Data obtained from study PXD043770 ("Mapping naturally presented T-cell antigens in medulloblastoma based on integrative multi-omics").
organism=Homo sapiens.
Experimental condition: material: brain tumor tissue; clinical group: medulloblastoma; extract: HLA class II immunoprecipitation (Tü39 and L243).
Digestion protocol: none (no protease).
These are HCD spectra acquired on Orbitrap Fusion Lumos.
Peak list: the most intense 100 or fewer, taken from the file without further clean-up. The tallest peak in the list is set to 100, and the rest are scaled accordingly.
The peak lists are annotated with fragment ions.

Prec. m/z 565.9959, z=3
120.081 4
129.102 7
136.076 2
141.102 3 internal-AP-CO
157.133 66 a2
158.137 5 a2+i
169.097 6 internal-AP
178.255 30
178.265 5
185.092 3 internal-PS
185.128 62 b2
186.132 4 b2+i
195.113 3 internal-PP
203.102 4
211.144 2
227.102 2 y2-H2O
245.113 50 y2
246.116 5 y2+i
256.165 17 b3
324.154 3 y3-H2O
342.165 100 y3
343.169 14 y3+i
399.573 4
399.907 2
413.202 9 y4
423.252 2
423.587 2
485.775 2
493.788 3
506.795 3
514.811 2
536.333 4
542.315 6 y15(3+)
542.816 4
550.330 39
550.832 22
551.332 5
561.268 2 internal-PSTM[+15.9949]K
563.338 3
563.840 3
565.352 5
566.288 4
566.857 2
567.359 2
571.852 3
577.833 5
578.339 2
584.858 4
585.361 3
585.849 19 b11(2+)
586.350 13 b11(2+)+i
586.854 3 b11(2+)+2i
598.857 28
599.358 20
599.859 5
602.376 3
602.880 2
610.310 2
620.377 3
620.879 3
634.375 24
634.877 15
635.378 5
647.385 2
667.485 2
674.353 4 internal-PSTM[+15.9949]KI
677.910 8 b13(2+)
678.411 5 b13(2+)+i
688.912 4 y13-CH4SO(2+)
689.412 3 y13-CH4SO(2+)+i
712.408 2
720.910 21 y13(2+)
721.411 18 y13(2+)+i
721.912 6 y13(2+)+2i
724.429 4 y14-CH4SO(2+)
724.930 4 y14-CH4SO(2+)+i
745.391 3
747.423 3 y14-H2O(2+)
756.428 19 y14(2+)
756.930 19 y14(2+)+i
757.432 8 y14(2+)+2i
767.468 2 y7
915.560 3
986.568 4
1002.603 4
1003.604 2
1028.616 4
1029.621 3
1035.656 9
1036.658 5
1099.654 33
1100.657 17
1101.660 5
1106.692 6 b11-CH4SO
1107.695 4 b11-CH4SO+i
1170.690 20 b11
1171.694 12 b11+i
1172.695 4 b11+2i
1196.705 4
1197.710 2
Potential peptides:
  ALAPSTM[+15.9949]KIKIIAPPE	0.99
Modified residues: oxidation on M7 | Molecular formula: C77H134N18O22S | Calculated monoisotopic mass: 1694.9641 Da | Mass error: +1.1 ppm | Share of listed intensity explained: 59% | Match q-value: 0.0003